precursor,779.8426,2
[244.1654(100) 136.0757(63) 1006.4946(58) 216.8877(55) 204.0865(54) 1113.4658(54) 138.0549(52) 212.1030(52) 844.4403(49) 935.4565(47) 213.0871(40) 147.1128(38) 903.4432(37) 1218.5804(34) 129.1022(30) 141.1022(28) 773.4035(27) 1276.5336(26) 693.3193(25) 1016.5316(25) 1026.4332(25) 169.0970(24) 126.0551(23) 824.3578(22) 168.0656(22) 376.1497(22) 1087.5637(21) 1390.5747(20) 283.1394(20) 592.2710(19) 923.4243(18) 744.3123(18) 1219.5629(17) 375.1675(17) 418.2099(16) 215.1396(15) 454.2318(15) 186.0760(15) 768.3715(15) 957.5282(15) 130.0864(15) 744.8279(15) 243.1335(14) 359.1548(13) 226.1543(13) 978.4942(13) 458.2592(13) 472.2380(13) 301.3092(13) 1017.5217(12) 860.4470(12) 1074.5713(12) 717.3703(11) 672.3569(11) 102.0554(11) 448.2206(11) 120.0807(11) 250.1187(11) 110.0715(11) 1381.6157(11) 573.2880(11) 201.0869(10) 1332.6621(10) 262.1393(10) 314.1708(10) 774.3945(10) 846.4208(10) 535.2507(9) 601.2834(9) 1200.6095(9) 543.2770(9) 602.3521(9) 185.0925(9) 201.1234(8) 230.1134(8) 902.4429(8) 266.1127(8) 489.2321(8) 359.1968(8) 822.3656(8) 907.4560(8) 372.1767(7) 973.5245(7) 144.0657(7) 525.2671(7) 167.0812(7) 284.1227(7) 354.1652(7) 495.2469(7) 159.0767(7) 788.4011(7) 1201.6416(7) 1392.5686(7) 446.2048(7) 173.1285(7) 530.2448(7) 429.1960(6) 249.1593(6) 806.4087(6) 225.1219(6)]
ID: APNYSCVMTGSWDK (probable)
Modifications: none | Elemental formula: C67H99N17O22S2 | Calculated mass: 1557.6592 Da | Bond coverage: 13 of 13 | Observed mass: 1557.671 Da | Order taken from the database: none
Assigned peaks: 147.1128 [y_1], 262.1393 [y_2], 448.2206 [y_3], 535.2507 [y_4], 592.2710 [y_5], 693.3193 [y_6], 824.3578 [y_7], 923.4243 [y_8], 1026.4332 [y_9], 1113.4658 [y_10], 1276.5336 [y_11], 1390.5747 [y_12], 744.3123 [y_13(2+)], 169.0970 [b_2], 283.1394 [b_3], 446.2048 [b_4], 129.1022 [y_1-H2O], 130.0864 [y_1-NH3], 266.1127 [b_3-NH3], 141.1022 [a_2], 418.2099 [a_4], 375.1675 [int(PNY)], 136.0757 [imm Y]

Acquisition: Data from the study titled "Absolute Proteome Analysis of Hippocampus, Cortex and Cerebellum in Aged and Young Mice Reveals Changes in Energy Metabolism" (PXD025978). The sample was prepared from Mus musculus. Recorded for this sample: strain: C57BL/10J; extract: SDS lysate, MED FASP LysC and trypsin digest. For digestion, trypsin was used. Note that the data were acquired on Q Exactive HF with HCD fragmentation.